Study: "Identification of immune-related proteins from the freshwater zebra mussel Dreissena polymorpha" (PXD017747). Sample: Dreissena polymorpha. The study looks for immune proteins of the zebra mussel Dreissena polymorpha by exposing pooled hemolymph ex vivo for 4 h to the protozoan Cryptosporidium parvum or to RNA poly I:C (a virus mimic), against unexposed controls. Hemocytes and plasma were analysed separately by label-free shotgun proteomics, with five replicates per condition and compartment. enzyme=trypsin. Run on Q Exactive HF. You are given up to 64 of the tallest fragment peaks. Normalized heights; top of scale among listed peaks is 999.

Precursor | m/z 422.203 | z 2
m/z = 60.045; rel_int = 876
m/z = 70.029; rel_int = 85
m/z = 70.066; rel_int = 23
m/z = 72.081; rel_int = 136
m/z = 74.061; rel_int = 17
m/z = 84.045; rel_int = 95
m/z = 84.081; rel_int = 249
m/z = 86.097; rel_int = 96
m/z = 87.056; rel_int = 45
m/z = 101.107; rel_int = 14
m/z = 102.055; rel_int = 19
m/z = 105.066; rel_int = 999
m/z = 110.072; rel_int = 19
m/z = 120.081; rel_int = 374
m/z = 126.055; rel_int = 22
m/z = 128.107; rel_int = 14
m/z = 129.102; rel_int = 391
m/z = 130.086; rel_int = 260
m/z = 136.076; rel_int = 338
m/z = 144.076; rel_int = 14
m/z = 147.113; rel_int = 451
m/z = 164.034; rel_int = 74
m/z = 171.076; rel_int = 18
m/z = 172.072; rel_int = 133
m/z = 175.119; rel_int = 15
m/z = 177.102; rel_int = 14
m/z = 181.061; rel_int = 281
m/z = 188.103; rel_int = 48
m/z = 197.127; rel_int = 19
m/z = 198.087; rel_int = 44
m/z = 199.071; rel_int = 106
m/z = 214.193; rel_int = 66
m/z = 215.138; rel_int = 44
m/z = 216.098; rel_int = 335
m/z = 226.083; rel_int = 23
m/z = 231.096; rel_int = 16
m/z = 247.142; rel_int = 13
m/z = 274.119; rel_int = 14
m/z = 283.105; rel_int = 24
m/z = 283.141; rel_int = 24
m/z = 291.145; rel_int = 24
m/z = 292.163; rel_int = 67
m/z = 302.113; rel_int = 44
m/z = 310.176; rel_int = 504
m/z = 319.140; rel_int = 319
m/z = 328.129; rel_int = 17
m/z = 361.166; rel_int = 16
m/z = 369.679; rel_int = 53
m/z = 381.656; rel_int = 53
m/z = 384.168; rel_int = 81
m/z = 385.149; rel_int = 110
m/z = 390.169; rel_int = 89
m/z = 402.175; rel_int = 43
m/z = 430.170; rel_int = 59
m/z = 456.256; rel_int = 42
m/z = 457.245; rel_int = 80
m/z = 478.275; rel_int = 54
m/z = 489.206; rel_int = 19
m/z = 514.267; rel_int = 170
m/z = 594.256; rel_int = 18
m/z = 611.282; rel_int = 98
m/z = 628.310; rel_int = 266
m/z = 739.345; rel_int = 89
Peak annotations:
147.113: y1 +K
310.176: y2 +Y
457.245: y3 +F
514.267: y4 +G
628.310: y5 +N
216.098: b2 +SQ
129.102: y1-H2O
130.086: y1-NH3
292.163: y2-H2O
611.282: y5-NH3
739.345: y6-NH3
198.087: b2-H2O
199.071: b2-NH3
60.045: a1
188.103: a2
144.076: int(NG-CO)
172.072: int(NG)
319.140: int(NGF)
84.045: Q-NH3 immonium
84.081: K-NH3 immonium
87.056: N immonium
101.107: K immonium
120.081: F immonium
136.076: Y immonium
ID: SQNGFYK - 99%
Elemental formula: C38H54N10O12; Calculated monoisotopic mass: 842.3923 Da; Bonds covered: 5 of 6; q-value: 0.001; From protein: Uncharacterized protein (DPMN_187041, A0A9D4I8P9); Organism: Dreissena polymorpha; Measured neutral mass: 842.391 Da